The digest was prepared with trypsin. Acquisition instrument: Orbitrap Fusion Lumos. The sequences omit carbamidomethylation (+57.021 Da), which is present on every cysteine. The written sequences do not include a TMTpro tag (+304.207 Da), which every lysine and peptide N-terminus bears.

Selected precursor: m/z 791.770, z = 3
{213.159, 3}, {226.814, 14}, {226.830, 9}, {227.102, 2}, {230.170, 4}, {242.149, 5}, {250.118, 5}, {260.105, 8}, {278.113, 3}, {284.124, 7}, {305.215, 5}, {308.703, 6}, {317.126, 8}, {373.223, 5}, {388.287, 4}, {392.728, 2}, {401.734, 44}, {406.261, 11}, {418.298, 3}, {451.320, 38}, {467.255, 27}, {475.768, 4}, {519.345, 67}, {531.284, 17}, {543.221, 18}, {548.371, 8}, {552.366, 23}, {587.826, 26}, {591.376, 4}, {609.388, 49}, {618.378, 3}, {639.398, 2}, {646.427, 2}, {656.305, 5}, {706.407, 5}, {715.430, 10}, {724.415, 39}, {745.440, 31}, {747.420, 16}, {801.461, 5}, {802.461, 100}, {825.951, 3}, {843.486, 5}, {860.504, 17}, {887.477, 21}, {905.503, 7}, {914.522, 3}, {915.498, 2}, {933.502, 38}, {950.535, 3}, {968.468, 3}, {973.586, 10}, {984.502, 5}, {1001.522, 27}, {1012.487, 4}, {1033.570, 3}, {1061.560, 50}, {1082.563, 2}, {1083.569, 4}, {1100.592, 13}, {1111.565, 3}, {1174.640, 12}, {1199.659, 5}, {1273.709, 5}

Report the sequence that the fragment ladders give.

Given a precursor m/z of 791.770 and a charge of 3+, the neutral mass equals 2372.288 Da.

y ladder (C-terminus first), start = water + proton (19.018):
y1 451.320: +432.302 = K(+304.21)
y2 552.366: +101.046 = T
y3 609.388: +57.022 = G
y4 724.415: +115.027 = D
y5 887.477: +163.062 = Y
y6 1001.522: +114.045 = N
y7 1100.592: +99.070 = V
y8 1199.659: +99.067 = V
From the final y ion to the whole peptide (MH+): 1173.64 = a stretch of undetermined residues

b series, reading in from the N-terminus, initial value a proton (1.007):
b1 406.261: +405.254 = T with the terminal +304.21
b2 519.345: +113.084 = L/I
b4 745.440: +226.095 = a gap that fits E + P (order open)
b5 802.461: +57.021 = G
b6 933.502: +131.041 = M
b7 1061.560: +128.058 = Q
b8 1174.640: +113.080 = L/I
b9 1273.709: +99.069 = V

That gives TL[gap 226.095]GMQLVVNYDGTK; these steps do not settle the rest. Leu and Ile weigh the same, so both are written L.

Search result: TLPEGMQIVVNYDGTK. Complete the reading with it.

PE weighs 226.095, for the gap of 226.095.
Peptide mass: 2372.291 Da (calculated).

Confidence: 0.99
Labelled peaks: 451.320 y1, 552.366 y2, 609.388 y3, 724.415 y4, 887.477 y5, 1001.522 y6, 1100.592 y7, 1199.659 y8, 406.261 b1, 519.345 b2, 745.440 b4, 802.461 b5, 933.502 b6, 1061.560 b7, 1174.640 b8, 1273.709 b9, 591.376 y3-H2O, 706.407 y4-H2O, 984.502 y6-NH3, 1083.569 y7-NH3, 915.498 b6-H2O, 905.503 a6, 1033.570 a7, 213.159 IV internal, 227.102 PE internal, 242.149 QI internal, 250.118 NY-CO internal, 260.105 MQ internal, 278.113 NY internal, 284.124 PEG internal, 317.126 GMQ internal, 543.221 PEGMQ internal, 656.305 PEGMQI internal, 305.215 intact tag